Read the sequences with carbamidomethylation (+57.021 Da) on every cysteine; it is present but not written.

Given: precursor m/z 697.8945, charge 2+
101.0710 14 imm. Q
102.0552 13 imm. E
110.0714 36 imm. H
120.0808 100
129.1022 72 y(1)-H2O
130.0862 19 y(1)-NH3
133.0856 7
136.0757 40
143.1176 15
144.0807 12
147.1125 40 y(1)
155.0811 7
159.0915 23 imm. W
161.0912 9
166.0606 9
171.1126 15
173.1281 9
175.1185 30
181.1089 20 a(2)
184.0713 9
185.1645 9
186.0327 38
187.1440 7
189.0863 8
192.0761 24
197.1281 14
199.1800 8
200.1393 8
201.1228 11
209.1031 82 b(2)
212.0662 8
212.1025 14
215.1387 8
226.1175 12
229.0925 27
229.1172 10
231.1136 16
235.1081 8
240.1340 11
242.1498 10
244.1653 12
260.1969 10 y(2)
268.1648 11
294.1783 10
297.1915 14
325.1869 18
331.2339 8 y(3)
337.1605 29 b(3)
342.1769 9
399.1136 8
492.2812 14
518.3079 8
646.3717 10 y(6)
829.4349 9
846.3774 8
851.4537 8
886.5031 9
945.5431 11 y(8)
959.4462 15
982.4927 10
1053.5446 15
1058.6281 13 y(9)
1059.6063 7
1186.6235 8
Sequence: AHQLWLSVEALK
Assignment confidence: near certain
Modified residues: none
Backbone bonds with an ion: 7 of 11
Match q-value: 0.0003
Source protein: MICOS complex subunit MIC60 (IMMT, Q16891)
Position in protein: 566-577
Residues the ladder does not order: A1-H2, W5-L6, S7-E9

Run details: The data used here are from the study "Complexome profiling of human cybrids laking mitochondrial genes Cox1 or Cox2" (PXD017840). The sample material stems from Homo sapiens. Sample conditions: run type: fraction series; strain: 143B osteosarcoma-derived cybrid; genotype: lacking mitochondrial MT-CO2 (Cox2); extract: blue-native gel slice, in-gel tryptic digest; fraction: 36. The sample was digested using trypsin. Peptides were fragmented with HCD and the spectra were recorded on Q Exactive.